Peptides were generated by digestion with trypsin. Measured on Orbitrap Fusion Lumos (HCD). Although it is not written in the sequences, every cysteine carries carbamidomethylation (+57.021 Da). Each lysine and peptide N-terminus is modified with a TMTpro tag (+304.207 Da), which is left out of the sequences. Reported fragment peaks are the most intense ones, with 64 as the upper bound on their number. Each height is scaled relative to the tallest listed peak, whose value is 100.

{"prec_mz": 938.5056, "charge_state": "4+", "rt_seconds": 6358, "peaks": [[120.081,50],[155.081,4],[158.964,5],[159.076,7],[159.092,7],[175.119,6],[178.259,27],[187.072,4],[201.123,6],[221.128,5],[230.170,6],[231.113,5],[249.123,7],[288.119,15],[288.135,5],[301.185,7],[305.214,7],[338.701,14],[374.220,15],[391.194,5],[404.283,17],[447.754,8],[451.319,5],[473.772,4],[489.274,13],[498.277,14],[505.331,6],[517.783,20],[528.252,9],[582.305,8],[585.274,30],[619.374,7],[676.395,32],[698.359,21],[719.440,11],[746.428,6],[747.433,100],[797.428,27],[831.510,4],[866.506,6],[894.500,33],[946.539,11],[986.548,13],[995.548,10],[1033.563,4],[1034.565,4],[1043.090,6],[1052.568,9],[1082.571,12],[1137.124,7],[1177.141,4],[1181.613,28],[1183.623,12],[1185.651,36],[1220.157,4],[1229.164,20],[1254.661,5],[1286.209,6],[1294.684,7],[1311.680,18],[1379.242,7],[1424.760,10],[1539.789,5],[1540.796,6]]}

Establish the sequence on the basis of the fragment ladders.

The 4+ precursor at m/z 938.5056 corresponds to a neutral mass of 3749.993 Da.

Take water plus a proton (19.018) as the start and read the y series from the C-terminus:
y1 175.119: +156.101 = R
y3 391.194: +216.075 = a gap that may be D + T, or E + S (this step gives no order)
y4 528.252: +137.058 = H
y5 585.274: +57.022 = G
y6 698.359: +113.085 = L/I
y7 797.428: +99.069 = V
y9 1082.571: +285.143 = a gap that may be E + R, or V + W (this step gives no order)
y10 1183.623: +101.052 = T
y11 1254.661: +71.038 = A
y12 1311.680: +57.019 = G
y13 1424.760: +113.080 = L/I
y14 1539.789: +115.029 = D
Mass difference, last y ion to MH+: 2211.21 = an unresolved gap

b series, read from the N-terminus, beginning at a proton (1.007):
b1 404.283: +403.276 = V with the terminal +304.21
b2 505.331: +101.048 = T
b3 619.374: +114.043 = N
b4 676.395: +57.021 = G
b5 747.433: +71.038 = A
b6 894.500: +147.067 = F
b7 995.548: +101.048 = T
b8 1052.568: +57.020 = G
b9 1181.613: +129.045 = E
b10 1294.684: +113.071 = L/I

Given the precursor mass, the b ion at 1294.684 and the y ion at 1539.789 break bonds that are 917.53 apart: an unresolved gap

Combined: VTNGAFTGEL<917.53>DLGAT<285.143>VLGH<216.075>R. These steps give only the mass of each gap. Mass does not tell L from I, so L stands for either.

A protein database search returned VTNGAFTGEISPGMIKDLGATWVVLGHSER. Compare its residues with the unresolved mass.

SPGMIK[TMTpro] weighs 917.533, for the gap of 917.53.
WV weighs 285.148, for the gap of 285.143.
SE weighs 216.075, for the gap of 216.075.
Calculated mass 3750.006 Da; observed 3749.993 Da.

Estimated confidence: 90%
Peak labels: 175.119 -> y1 +R | 391.194 -> y3 +SE | 528.252 -> y4 +H | 585.274 -> y5 +G | 698.359 -> y6 +L | 797.428 -> y7 +V | 1082.571 -> y9 +WV | 1183.623 -> y10 +T | 1254.661 -> y11 +A | 1311.680 -> y12 +G | 1424.760 -> y13 +L | 1539.789 -> y14 +D | 986.548 -> y15 2+ +K | 1043.090 -> y16 2+ +I | 1137.124 -> y18 2+ +GM | 1185.651 -> y19 2+ +P | 1229.164 -> y20 2+ +S | 404.283 -> b1 +V | 505.331 -> b2 +T | 619.374 -> b3 +N | 676.395 -> b4 +G | 747.433 -> b5 +A | 894.500 -> b6 +F | 995.548 -> b7 +T | 1052.568 -> b8 +G | 1181.613 -> b9 +E | 1294.684 -> b10 +I | 1177.141 -> y19-NH3 2+ | 1220.157 -> y20-H2O 2+ | 1034.565 -> b8-H2O | 719.440 -> a5 | 866.506 -> a6 | 155.081 -> int PG | 159.076 -> int TG | 187.072 -> int GE | 201.123 -> int IS | 221.128 -> int FT-CO | 231.113 -> int FT-H2O | 249.123 -> int FT | 288.119 -> int TGE | 288.135 -> int TW | 831.510 -> int PGMIK | 946.539 -> int PGMIKD | 120.081 -> imm. F | 159.092 -> imm. W | 305.214 -> tag ion | 1540.796 -> y14 isotope